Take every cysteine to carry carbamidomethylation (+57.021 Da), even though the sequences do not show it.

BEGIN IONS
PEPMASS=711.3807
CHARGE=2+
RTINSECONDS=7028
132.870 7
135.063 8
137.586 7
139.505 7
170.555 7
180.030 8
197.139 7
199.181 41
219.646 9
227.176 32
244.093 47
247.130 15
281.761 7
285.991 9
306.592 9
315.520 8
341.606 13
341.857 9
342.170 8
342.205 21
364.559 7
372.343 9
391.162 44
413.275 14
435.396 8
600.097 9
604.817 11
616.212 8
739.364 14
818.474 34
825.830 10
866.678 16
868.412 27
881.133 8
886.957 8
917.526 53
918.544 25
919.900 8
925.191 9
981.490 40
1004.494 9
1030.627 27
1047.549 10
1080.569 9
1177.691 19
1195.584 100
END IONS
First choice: LIDVLEKYSNK(+100.02) (confidence 0.95)
PTMs: succinylation on K11
Chemical formula: C64H104N14O22
Calculated monoisotopic mass: 1420.7450 Da
Error: +1.3 ppm
Matched intensity: 37%
Protein's organism: Saccharomyces cerevisiae
Precursor neutral mass: 1420.747 Da
Assigned peaks: y9+ 1195.58; a2+ 199.18; y7+ 981.49; b2+ 227.18; y6+ 868.41; b3+ 342.21; y1+ 247.13; y5+ 739.36; y8+ 1080.57

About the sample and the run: The sample originates from Saccharomyces cerevisiae. Sample details: material: mitochondria (mitoplasts); genotype: wild type; extract: anti-succinyllysine enrichment. The proteins had been digested by trypsin. Instrument and fragmentation method: LTQ Orbitrap Elite, HCD.